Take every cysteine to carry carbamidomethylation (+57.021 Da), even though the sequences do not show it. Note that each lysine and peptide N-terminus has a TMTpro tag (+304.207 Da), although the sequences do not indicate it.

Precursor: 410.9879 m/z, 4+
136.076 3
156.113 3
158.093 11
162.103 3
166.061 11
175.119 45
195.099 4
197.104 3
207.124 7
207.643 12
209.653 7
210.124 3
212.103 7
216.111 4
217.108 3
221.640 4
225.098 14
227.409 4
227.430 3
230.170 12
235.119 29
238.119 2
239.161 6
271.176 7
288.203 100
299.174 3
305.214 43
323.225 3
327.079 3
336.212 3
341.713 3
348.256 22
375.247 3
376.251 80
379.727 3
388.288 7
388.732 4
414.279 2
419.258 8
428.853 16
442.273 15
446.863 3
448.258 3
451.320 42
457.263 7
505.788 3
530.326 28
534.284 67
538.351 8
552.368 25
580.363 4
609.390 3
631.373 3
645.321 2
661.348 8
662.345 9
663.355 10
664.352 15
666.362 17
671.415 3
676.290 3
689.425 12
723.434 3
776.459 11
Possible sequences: {"APGTPHSHTK": "almost certain"}
Mods: only the fixed ones | Molecular formula: C60[13C]14H119N17[15N]4O20 | Theoretical neutral mass: 1639.9291 Da | Mass error: -4.0 ppm | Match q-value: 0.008 | Residues the ladder does not order: P2-G3
Fragment matches: y1+ = 451.320 | y2+ = 552.368 | y3+ = 689.425 | y4+ = 776.459 | y4++ = 388.732 | y5++ = 457.263 | y6++ = 505.788 | b1+ = 376.251 | b3+ = 530.326 | b4+ = 631.373 | y3-H2O+ = 671.415 | y3-H2O++ = 336.212 | y4-H2O++ = 379.727 | y5-H2O++ = 448.258 | a1+ = 348.256 | tag ion = 305.214

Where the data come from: Species sampled: Mus musculus. Experimental condition: strain: C57BL/6J; material: embryonic heart ventricle; time: embryonic day 15.5; multiplexed genotypes: wild type and homozygous Actn2 p.Met228Thr (6 each). Digestion: trypsin. These spectra were measured on Q Exactive HF.